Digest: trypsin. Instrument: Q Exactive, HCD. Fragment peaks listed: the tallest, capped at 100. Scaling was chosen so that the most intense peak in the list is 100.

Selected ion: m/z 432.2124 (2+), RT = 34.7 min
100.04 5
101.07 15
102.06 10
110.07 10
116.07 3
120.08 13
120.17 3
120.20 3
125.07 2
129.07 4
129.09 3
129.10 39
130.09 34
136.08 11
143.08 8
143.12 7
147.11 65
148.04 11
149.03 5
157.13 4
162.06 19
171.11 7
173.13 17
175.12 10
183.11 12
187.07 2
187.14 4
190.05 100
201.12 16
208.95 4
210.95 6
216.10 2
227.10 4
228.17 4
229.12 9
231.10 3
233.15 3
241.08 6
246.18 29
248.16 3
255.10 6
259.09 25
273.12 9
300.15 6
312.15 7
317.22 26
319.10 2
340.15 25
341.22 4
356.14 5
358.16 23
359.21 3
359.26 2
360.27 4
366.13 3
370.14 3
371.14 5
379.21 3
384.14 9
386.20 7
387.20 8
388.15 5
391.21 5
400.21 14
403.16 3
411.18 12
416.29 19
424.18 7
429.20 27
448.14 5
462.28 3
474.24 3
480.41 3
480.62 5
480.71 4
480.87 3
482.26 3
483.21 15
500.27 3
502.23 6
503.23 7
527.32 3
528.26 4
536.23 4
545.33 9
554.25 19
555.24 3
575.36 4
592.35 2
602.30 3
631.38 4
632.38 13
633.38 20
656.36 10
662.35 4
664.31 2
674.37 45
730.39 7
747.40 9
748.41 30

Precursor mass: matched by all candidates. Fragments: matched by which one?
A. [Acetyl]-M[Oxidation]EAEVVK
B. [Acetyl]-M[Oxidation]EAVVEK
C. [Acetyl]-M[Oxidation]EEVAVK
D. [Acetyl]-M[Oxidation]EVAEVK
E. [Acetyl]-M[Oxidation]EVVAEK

Pick C, [Acetyl]-M[Oxidation]EEVAVK.

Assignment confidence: 0.99
Peak assignments: imm E 102.06; y1-H2O 129.10; y1-NH3 130.09; y1 147.11; a1 162.06; b1 190.05; y2-H2O 228.17; y2 246.18; b2-CH4SO 255.10; int EVA 300.15; y3 317.22; b2 319.10; int EEV-H2O 340.15; int EEV 358.16; b3-CH4SO 384.14; p-CH4SO^2 400.21; y4 416.29; int EEVA 429.20; b3 448.14; b4-CH4SO 483.21; y5-H2O 527.32; y5 545.33; b5-CH4SO 554.25; y6-H2O 656.36; y6 674.37